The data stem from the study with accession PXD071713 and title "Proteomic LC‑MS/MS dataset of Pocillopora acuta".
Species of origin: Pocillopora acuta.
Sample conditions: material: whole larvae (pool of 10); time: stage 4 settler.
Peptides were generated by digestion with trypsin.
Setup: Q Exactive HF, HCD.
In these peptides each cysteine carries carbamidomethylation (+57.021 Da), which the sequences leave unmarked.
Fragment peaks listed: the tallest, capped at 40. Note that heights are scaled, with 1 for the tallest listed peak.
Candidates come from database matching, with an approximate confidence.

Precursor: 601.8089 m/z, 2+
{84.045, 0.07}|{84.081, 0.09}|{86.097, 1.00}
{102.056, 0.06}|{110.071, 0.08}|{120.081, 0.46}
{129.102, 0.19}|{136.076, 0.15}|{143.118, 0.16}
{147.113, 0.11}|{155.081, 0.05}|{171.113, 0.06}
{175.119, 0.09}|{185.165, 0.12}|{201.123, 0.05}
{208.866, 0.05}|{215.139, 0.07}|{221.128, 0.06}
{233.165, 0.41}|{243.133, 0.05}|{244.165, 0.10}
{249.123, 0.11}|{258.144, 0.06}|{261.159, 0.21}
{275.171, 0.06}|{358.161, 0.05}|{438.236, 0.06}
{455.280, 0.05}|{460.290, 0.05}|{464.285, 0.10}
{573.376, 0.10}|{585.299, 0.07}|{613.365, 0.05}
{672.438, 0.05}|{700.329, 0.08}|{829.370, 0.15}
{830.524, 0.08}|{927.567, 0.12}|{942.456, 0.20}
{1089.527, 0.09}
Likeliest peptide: IFIEDFYQK
Est. probability: 99%
Modified residues: none
Elemental formula: C59H83N11O16
Theoretical neutral mass: 1201.6019 Da
Intensity explained: 71%
Cleavages seen: 8 of 8
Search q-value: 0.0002
Fragment annotation:
{84.045, 0.07} = imm. E-H2O|{84.081, 0.09} = imm. K-NH3|{86.097, 1.00} = imm. L/I
{102.056, 0.06} = imm. E|{110.071, 0.08} = none|{120.081, 0.46} = imm. F
{129.102, 0.19} = y1-H2O|{136.076, 0.15} = imm. Y|{143.118, 0.16} = none
{147.113, 0.11} = y1|{155.081, 0.05} = none|{171.113, 0.06} = none
{175.119, 0.09} = none|{185.165, 0.12} = none|{201.123, 0.05} = none
{208.866, 0.05} = none|{215.139, 0.07} = int IE-CO|{221.128, 0.06} = none
{233.165, 0.41} = a2|{243.133, 0.05} = int IE|{244.165, 0.10} = none
{249.123, 0.11} = none|{258.144, 0.06} = y2-NH3|{261.159, 0.21} = b2
{275.171, 0.06} = y2|{358.161, 0.05} = int IED|{438.236, 0.06} = y3
{455.280, 0.05} = none|{460.290, 0.05} = none|{464.285, 0.10} = none
{573.376, 0.10} = none|{585.299, 0.07} = y4|{613.365, 0.05} = none
{672.438, 0.05} = none|{700.329, 0.08} = y5|{829.370, 0.15} = y6
{830.524, 0.08} = none|{927.567, 0.12} = none|{942.456, 0.20} = y7
{1089.527, 0.09} = y8